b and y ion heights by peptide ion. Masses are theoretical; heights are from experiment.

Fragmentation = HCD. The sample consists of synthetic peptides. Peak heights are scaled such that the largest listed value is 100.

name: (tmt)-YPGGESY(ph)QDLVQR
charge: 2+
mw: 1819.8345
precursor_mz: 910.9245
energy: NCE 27
peaks:
  175.119: 11  # y1
  303.178: 9  # y2
  393.234: 100  # b1
  402.246: 6  # y3
  515.330: 35  # y4
  547.308: 4  # b3
  604.329: 3  # b4
  630.357: 3  # y5
  714.811: 21  # y12²⁺
  733.372: 8  # b5
  1088.477: 5  # y8
  1191.492: 2  # b8
  1274.541: 4  # y10
  1306.519: 17  # b9
  1331.563: 4  # y11
  1419.603: 4  # b10
  1428.615: 61  # y12
  1518.672: 5  # b11
  1646.730: 4  # b12

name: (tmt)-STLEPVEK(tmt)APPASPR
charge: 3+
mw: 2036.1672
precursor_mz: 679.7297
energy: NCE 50
peaks:
  175.119: 41  # y1
  272.172: 34  # y2
  317.202: 55  # b1
  359.204: 11  # y3
  418.250: 96  # b2
  430.241: 6  # y4
  526.824: 2  # y8²⁺
  527.294: 22  # y5
  531.334: 62  # b3
  624.346: 58  # y6
  660.377: 100  # b4
  671.903: 11  # b8²⁺
  689.406: 2  # y11²⁺
  695.383: 18  # y7
  707.421: 3  # b9²⁺
  757.429: 14  # b5
  856.498: 10  # b6
  883.509: 2  # b13²⁺
  985.540: 9  # b7
  1052.641: 3  # y8
  1181.684: 3  # y9
  1280.752: 1  # y10
  1377.805: 5  # y11

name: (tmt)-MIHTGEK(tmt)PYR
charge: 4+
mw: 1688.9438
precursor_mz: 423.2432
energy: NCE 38
peaks:
  175.119: 26  # y1
  306.180: 11  # b3²⁺
  338.182: 3  # y2
  356.704: 4  # b4²⁺
  361.211: 100  # b1
  385.215: 3  # b5²⁺
  396.750: 21  # y4²⁺
  406.226: 2  # y8³⁺
  419.246: 14  # b7³⁺
  435.235: 21  # y3
  449.736: 2  # b6²⁺
  461.271: 5  # y5²⁺
  474.295: 83  # b2
  489.782: 35  # y6²⁺
  505.951: 4  # b9³⁺
  540.306: 41  # y7²⁺
  608.835: 3  # y8²⁺
  611.354: 4  # b3

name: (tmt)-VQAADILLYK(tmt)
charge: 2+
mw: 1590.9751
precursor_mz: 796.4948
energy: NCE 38
peaks:
  329.239: 67  # b1
  376.276: 100  # y1
  457.297: 17  # b2
  528.334: 20  # b3
  539.339: 31  # y2
  599.371: 7  # b4
  652.423: 28  # y3
  714.398: 33  # b5
  765.507: 30  # y4
  827.482: 41  # b6
  878.591: 12  # y5
  940.567: 25  # b7
  1053.651: 16  # b8
  1064.655: 10  # y7
  1216.714: 7  # b9
  1263.751: 14  # y9

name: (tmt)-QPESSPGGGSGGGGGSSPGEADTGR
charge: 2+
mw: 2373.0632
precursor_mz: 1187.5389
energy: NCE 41
peaks:
  175.119: 15  # y1
  232.140: 5  # y2
  333.188: 89  # y3
  358.229: 100  # b1
  448.215: 6  # y4
  455.282: 3  # b2
  519.252: 18  # y5
  584.324: 18  # b3
  648.295: 3  # y6
  671.356: 14  # b4
  705.316: 3  # y7
  758.388: 12  # b5
  802.369: 21  # y8
  808.848: 3  # y20²⁺
  889.401: 5  # y9
  912.462: 2  # b7
  969.484: 2  # b8
  976.433: 3  # y10
  1026.505: 2  # b9
  1033.454: 3  # y11
  1090.476: 3  # y12
  1113.537: 1  # b10
  1147.497: 2  # y13
  1204.519: 3  # y14
  1261.540: 4  # y15
  1348.572: 2  # y16
  1405.594: 2  # y17
  1462.615: 2  # y18
  1519.637: 2  # y19
  1616.690: 6  # y20

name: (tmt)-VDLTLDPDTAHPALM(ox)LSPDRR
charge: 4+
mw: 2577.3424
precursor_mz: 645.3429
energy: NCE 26
peaks:
  166.114: 14  # y2²⁺
  331.220: 3  # y2
  436.900: 6  # y11³⁺
  444.266: 6  # b2
  494.261: 9  # y13³⁺
  557.350: 11  # b3
  564.954: 100  # y15³⁺
  586.316: 29  # y10²⁺
  603.297: 14  # y16³⁺
  654.846: 14  # y11²⁺
  658.397: 29  # b4
  690.364: 11  # y12²⁺
  704.370: 9  # b11²⁺
  740.888: 11  # y13²⁺
  771.481: 11  # b5
  798.402: 9  # y14²⁺
  846.928: 46  # y15²⁺
  886.508: 60  # b6
  904.441: 14  # y16²⁺
  1098.588: 6  # b8
  1124.572: 6  # b19²⁺
  1125.563: 3  # y20²⁺

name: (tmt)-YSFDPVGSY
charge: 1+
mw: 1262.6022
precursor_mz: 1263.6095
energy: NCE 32
peaks:
  393.234: 9  # b1
  480.266: 11  # b2
  522.256: 4  # y5
  627.334: 8  # b3
  742.361: 100  # b4
  839.414: 6  # b5
  938.482: 9  # b6
  995.504: 5  # b7
  1082.536: 3  # b8

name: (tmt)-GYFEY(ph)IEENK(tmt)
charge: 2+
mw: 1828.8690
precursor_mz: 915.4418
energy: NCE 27
peaks:
  287.192: 40  # b1
  376.276: 89  # y1
  450.255: 100  # b2
  490.319: 95  # y2
  597.323: 58  # b3
  619.361: 57  # y3
  726.366: 59  # b4
  748.404: 44  # y4
  861.488: 39  # y5
  969.396: 30  # b5
  1082.480: 32  # b6
  1104.518: 35  # y6
  1211.522: 43  # b7
  1233.560: 27  # y7
  1340.565: 38  # b8
  1380.629: 51  # y8
  1454.608: 21  # b9
  1543.692: 18  # y9

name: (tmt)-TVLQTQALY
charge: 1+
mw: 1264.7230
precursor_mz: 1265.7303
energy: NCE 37
peaks:
  182.081: 4  # y1
  331.218: 73  # b1
  430.286: 100  # b2
  543.370: 81  # b3
  671.429: 66  # b4
  772.477: 29  # b5
  900.535: 33  # b6
  971.572: 15  # b7